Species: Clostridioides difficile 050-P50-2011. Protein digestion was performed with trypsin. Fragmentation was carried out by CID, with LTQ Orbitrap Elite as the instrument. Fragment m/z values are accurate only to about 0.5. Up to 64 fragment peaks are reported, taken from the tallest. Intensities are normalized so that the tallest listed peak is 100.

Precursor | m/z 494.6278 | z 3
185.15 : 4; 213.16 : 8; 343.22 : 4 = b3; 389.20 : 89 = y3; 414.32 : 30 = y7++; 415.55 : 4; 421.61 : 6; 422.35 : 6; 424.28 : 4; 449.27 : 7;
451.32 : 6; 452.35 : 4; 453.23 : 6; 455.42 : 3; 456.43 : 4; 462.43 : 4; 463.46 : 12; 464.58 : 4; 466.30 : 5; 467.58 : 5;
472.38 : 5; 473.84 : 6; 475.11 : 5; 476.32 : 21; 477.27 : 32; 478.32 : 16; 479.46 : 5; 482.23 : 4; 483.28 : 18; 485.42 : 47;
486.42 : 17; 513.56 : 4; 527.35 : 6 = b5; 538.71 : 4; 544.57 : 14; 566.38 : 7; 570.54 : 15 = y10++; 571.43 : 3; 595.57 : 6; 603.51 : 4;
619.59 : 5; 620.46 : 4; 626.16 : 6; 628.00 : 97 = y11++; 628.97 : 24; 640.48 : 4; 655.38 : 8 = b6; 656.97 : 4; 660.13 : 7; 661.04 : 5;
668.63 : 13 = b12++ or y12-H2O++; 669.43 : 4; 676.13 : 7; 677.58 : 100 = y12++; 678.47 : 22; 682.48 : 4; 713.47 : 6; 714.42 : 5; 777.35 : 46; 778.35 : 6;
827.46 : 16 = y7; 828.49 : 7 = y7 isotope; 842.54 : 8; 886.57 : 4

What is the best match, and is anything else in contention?
- KVDIAKPNLNIEK (confidence 0.99)

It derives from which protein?
DNA translocase FtsK (KRQ00_000517, A0A9P3U0Q1), residues 306 to 318 (shared; other genes: 1).

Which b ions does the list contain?
b3, b5 and b6.

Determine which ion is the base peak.
The ion y12++ gives the peak at m/z 677.58; it corresponds to the last 12 residues (VDIAKPNLNIEK), charge 2+.